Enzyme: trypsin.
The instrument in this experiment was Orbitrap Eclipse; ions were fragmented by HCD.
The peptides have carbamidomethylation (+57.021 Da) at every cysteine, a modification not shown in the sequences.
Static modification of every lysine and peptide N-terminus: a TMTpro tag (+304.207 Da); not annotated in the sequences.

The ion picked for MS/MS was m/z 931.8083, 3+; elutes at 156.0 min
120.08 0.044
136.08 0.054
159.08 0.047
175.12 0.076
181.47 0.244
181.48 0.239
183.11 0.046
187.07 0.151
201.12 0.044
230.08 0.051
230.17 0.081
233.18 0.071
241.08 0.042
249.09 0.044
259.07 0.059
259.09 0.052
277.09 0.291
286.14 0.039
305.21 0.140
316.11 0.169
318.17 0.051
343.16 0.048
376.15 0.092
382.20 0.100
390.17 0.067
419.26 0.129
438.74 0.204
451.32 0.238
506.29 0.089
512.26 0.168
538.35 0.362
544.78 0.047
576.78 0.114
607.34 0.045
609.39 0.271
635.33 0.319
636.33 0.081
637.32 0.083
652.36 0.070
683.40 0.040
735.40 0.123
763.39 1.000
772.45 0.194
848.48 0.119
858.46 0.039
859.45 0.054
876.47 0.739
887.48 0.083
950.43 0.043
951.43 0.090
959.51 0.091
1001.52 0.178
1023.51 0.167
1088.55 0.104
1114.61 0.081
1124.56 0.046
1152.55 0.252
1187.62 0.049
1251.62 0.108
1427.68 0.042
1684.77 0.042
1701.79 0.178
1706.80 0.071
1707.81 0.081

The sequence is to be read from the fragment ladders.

From precursor m/z 931.8083 and charge 3+, the neutral mass comes to 2792.403 Da.

The y-ion series, read from the C-terminus, with a start of 19.018 (water plus a proton):
y1 451.32: +432.30 = K(+304.21)
y2 538.35: +87.03 = S
y3 609.39: +71.04 = A
y4 772.45: +163.06 = Y
y5 887.48: +115.03 = D
y6 1001.52: +114.04 = N
y7 1114.61: +113.09 = L/I
Taking the last y ion from MH+ leaves 1678.80 = unidentified residues

We read the b series from the N-terminus, starting from a proton (1.007):
b1 419.26: +418.25 = N with the terminal +304.21
b2 506.29: +87.03 = S
b3 635.33: +129.04 = E
b4 763.39: +128.06 = Q
b5 876.47: +113.08 = L/I
b6 1023.51: +147.04 = M(+15.99)
b7 1152.55: +129.04 = E
b8 1251.62: +99.07 = V

Given the precursor mass, the b ion at 1251.62 and the y ion at 1114.61 break bonds that are 428.19 apart: unidentified residues

These steps get as far as NSEQLM(ox)EV[428.19 Da]LNDYASK, leaving the gaps open. I and L are not distinguished.

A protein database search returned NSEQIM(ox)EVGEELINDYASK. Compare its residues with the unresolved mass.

Gap 428.19 -> GEEL (428.191)
Calculated mass 2792.404 Da; observed 2792.403 Da.

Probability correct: 99%
Peaks accounted for: 136.08 imm Y | 159.08 AS internal | 187.07 GE internal | 230.08 ND internal | 241.08 EE-H2O internal | 249.09 M(ox)E-CO internal | 259.07 M(ox)E-H2O internal | 259.09 EE internal | 277.09 M(ox)E internal | 286.14 EVG internal | 305.21 cleaved tag | 316.11 GEE internal | 343.16 IND internal | 376.15 M(ox)EV internal | 390.17 IM(ox)E internal | 419.26 b1 | 451.32 y1 | 506.29 b2 | 538.35 y2 | 607.34 a3 | 609.39 y3 | 635.33 b3 | 735.40 a4 | 763.39 b4 | 772.45 y4 | 848.48 a5 | 858.46 b5-H2O | 859.45 b5-NH3 | 876.47 b5 | 887.48 y5 | 959.51 b6-CH4SO | 1001.52 y6 | 1023.51 b6 | 1088.55 b7-CH4SO | 1114.61 y7 | 1124.56 a7 | 1152.55 b7 | 1187.62 b8-CH4SO | 1251.62 b8